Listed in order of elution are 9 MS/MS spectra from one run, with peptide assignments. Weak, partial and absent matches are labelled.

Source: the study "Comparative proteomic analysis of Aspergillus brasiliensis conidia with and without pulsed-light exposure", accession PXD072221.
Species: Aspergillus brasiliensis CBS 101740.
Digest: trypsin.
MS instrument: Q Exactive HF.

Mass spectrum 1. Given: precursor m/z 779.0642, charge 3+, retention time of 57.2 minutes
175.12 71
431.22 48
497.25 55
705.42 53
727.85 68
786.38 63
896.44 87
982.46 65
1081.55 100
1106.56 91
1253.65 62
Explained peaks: 497.25 = b9++ | 896.44 = b8+ | 982.46 = y9+ | 1081.55 = y10+ | 1106.56 = b10+ | 1253.65 = b11+
Peptide call: GIDFHPTQPLFVSGGDDYKIK picked at isotope +1 (prob. 85%); something unlisted (prob. 15%)
Elemental formula: C108H160N26O32 | Taxon: Aspergillus brasiliensis | Residues whose order the peaks leave open: G1-Q8, S13-K21

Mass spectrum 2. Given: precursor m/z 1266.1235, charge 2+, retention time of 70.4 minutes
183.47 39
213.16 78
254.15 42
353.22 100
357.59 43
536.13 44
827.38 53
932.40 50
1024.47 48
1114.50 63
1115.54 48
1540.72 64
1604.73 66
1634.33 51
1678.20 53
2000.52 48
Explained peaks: 213.16 = b2+ | 827.38 = y7+ | 1114.50 = y10+ | 1604.73 = y14+
Peptide call: VIISAPSADAPM[Oxidation]FVMGVNNTSYTK picked at isotope +2 (prob. 55%); VIISAPSADAPMFVM[Oxidation]GVNNTSYTK picked at isotope +2 (prob. 5%); something unlisted (prob. 40%)
Localization is not certain.

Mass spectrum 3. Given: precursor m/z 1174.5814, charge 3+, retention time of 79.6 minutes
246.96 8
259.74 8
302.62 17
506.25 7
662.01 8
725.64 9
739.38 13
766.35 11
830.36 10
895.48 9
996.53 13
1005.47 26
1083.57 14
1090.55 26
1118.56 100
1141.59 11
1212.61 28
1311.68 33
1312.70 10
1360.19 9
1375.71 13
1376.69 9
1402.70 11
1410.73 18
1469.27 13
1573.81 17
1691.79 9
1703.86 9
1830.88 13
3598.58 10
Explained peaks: 739.38 = y6+ | 766.35 = b6+ | 895.48 = y8+ | 996.53 = y9+ | 1005.47 = b9+ | 1083.57 = y10+ | 1118.56 = b10+ | 1212.61 = y11+ | 1311.68 = y12+ | 1410.73 = y13+ | 1573.81 = y14+ | 1830.88 = y17+
Peptide call: FFAERDPAAIPWSTTGAEYVVESTGVFTTKDK picked at isotope +1 (prob. 90%)
Elemental formula: C161H238N38O51 | Taxon: Aspergillus brasiliensis | Residues whose order the peaks leave open: F1-D6, P7-A9, P11-T15, G16-E18, G25-V26, F27-K32

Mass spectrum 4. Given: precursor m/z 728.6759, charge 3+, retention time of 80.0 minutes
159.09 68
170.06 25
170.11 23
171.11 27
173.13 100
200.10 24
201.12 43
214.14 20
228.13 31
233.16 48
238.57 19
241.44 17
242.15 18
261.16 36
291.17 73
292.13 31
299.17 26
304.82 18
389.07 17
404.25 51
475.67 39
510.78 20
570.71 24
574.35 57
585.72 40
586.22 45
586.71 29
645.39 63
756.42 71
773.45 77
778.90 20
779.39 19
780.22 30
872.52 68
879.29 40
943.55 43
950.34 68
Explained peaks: 171.11 = AV internal | 173.13 = a2+ | 200.10 = QA internal | 201.12 = b2+ | 228.13 = IN internal | 242.15 = AVA internal | 291.17 = y3+ | 292.13 = AYG internal | 299.17 = AVQ internal | 404.25 = y4+ | 574.35 = y6+ | 645.39 = y7+ | 756.42 = y8-NH3+ | 773.45 = y8+ | 872.52 = y9+ | 879.29 = b8+ | 943.55 = y10+ | 950.34 = b9+
Peptide call: SINPDEAVAYGAAVQAGILSGK and an iron(III) ion in place of three protons (+52.911 Da), position not fixed by the fragments (prob. 90%)
Taxon: Aspergillus brasiliensis

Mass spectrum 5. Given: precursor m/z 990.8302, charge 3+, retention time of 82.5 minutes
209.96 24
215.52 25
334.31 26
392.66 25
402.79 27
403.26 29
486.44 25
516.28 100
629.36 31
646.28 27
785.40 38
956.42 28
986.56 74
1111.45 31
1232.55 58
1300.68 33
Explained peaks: 516.28 = y5+ | 629.36 = y6+ | 986.56 = y9+ | 1300.68 = y12+
Peptide call: LGKEQELFFFDEVSPGC[Carbamidomethyl]PFLLPNGTK picked at isotope +1 (prob. 60%); something unlisted (prob. 40%)

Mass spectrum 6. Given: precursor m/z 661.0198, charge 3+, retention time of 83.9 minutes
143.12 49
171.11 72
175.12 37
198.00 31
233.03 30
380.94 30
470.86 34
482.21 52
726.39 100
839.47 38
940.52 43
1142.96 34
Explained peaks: 143.12 = a2+ | 171.11 = b2+ | 175.12 = y1+ | 726.39 = y6+ | 839.47 = y7+ | 940.52 = y8+
Peptide call: AVEIGLVDNETLGYFLAR picked at isotope +1 (prob. 90%)
Elemental formula: C90H142N22O28 | Taxon: Aspergillus brasiliensis | Residues whose order the peaks leave open: A1-V2, E3-E10, G13-A17

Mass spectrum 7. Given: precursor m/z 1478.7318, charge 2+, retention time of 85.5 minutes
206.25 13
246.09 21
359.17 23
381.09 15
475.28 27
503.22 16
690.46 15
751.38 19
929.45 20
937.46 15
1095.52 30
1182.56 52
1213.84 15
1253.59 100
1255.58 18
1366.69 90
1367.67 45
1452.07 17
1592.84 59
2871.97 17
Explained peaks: 246.09 = b2+ | 359.17 = b3+ | 475.28 = y5+ | 751.38 = y7+ | 937.46 = y9+ | 1095.52 = y11+ | 1182.56 = y12+ | 1253.59 = y13+ | 1366.69 = y14+ | 1592.84 = y16+
Peptide call: NMITGTSQADC[Carbamidomethyl]AILIIASGTGEFEAGISK picked at isotope +1 (prob. 90%)
Elemental formula: C125H207N33O45S2 | Taxon: Aspergillus brasiliensis | Residues whose order the peaks leave open: N1-M2, T4-I13, G19-T20, G21-E22, F23-E24, A25-K29

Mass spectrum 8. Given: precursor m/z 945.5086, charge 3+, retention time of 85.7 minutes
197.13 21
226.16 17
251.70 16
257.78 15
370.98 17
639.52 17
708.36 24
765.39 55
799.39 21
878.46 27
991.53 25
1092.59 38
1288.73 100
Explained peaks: 197.13 = PV internal | 708.36 = y6+ | 765.39 = y7+ | 878.46 = y8+ | 1092.59 = y10+
Peptide call: GTGKWTAINALDLGM[Oxidation]PVTLIGEAVFSR picked at isotope +1 (prob. 45%); GTGKW[Oxidation]TAINALDLGMPVTLIGEAVFSR picked at isotope +1 (prob. 10%); something unlisted (prob. 45%)
Localization is not certain.

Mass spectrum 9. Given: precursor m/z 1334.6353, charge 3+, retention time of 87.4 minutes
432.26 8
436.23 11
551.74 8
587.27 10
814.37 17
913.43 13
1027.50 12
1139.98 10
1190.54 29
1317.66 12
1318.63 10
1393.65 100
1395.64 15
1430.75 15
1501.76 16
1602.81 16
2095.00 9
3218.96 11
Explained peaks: 436.23 = y3+ | 587.27 = b10-NH3++ | 814.37 = b7+ | 913.43 = b8+ | 1027.50 = b9+ | 1190.54 = b10+ | 1393.65 = y12+
Peptide call: DFSVHDIVNYPIEFTWEQSADIPDEDTSLTVFNR picked at isotope +2 (prob. 60%); something unlisted (prob. 40%)